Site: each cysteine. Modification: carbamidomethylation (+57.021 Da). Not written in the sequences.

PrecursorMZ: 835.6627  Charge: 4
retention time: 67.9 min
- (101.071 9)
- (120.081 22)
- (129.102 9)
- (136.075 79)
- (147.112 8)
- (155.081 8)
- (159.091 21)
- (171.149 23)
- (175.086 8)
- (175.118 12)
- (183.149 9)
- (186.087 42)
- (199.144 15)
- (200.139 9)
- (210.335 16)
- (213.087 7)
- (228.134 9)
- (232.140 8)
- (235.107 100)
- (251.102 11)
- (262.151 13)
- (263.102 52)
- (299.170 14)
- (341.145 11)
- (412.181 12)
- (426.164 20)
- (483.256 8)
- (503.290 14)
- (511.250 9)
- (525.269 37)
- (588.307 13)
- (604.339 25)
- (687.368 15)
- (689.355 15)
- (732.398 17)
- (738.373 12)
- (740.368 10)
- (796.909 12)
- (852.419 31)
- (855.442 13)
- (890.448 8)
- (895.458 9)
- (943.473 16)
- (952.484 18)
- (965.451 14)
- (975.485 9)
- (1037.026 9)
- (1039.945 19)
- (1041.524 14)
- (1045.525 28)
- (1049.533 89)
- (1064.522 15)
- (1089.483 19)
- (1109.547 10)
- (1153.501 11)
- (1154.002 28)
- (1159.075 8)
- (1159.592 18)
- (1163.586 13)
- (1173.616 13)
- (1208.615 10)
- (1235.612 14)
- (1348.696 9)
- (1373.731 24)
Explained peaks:
* 101.071 = Imm-Q
* 120.081 = Imm-F
* 136.075 = Imm-Y
* 155.081 = internal PG
* 159.091 = Imm-W
* 175.118 = y1
* 200.139 = internal NI-CO
* 213.087 = internal PD
* 228.134 = internal NI
* 235.107 = a2
* 251.102 = internal YS
* 263.102 = b2
* 299.170 = internal QAV
* 341.145 = internal PDQ
* 412.181 = internal PDQA
* 426.164 = b3
* 503.290 = y4
* 511.250 = internal PDQAV
* 525.269 = y9++
* 604.339 = y5
* 732.398 = y6
* 855.442 = y14-H2O++
* 895.458 = y7
* 952.484 = y8
* 1045.525 = y17++
* 1049.533 = y9
* 1208.615 = y20++
* 1235.612 = y10
* 1348.696 = y11
Candidates:
1. DFYSPDQAVNIPQHHLELWPGYQTSIQR (almost certain, 99%)
Mods: none
Precursor error: +3.2 ppm
Protein: Piwi-like protein 1 (LOC116294737, A0A6P8HSQ4)
Position in protein: 262-289

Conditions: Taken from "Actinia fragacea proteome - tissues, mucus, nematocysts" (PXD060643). The sample was taken from Actinia fragacea. Experimental condition: material: nematocysts; extract: SDT buffer protein extract, trypsin digest. Peptides were generated by digestion with trypsin. Instrument | Q Exactive HF.